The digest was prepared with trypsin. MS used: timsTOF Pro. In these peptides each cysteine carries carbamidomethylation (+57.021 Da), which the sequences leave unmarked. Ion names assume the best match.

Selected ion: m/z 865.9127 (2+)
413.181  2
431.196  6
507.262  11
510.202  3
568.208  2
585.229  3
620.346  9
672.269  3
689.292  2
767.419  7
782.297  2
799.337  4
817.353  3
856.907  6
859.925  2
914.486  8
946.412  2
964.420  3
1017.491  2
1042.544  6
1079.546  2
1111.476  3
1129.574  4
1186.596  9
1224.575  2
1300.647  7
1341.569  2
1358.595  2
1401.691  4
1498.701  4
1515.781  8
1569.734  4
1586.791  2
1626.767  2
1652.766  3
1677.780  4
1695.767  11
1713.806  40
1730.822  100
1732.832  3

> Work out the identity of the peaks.
507.262,y4
620.346,y5
767.419,y6
914.486,y7
1042.544,y8
1129.574,y9
1186.596,y10
1300.647,y11
1401.691,y12
1586.791,y14
431.196,b5
689.292,b8
817.353,b9
964.420,b10
1111.476,b11
1224.575,b12
1498.701,y13-NH3
1569.734,y14-NH3
1626.767,y15-NH3
413.181,b5-H2O
585.229,b7-NH3
672.269,b8-NH3
799.337,b9-H2O
946.412,b10-H2O
856.907,precursor-H2O++
1730.822,precursor

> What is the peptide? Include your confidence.
SGANTNGSQFFICTVK
Est. probability: 0.99